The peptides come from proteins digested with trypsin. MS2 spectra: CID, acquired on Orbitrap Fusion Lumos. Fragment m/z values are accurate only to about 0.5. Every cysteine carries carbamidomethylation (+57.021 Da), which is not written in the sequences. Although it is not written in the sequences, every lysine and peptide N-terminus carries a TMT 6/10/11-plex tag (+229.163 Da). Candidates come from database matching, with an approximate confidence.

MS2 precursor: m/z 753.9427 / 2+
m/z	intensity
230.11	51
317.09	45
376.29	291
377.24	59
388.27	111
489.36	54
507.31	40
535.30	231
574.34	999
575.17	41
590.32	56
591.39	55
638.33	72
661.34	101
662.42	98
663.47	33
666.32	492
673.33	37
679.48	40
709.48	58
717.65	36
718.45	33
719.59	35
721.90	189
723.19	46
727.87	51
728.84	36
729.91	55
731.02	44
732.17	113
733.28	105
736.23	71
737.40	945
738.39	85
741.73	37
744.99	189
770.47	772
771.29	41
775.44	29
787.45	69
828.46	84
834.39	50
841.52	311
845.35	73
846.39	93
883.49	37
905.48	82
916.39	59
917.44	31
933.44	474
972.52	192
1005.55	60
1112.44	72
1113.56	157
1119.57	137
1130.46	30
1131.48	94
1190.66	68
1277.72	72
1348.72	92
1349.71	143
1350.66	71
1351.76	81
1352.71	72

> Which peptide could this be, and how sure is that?
1) SAFMAPVPTK: firm, 99%

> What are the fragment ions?
317.09 is b1+; 376.29 is y1+; 377.24 is y1+ M+1; 388.27 is b2+; 507.31 is a3+; 535.30 is b3+; 574.34 is y3+; 575.17 is y3+ M+1; 638.33 is a4+; 666.32 is b4+; 673.33 is y4+; 737.40 is b5+; 738.39 is b5+ M+1; 744.99 is precursor-H2O++; 770.47 is y5+; 771.29 is y5+ M+1; 834.39 is b6+; 841.52 is y6+; 905.48 is a7+; 933.44 is b7+; 972.52 is y7+; 1113.56 is b9-H2O+; 1119.57 is y8+; 1131.48 is b9+; 1190.66 is y9+

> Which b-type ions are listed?
b1, b2, b3, b4, b5, b6, b7 and b9.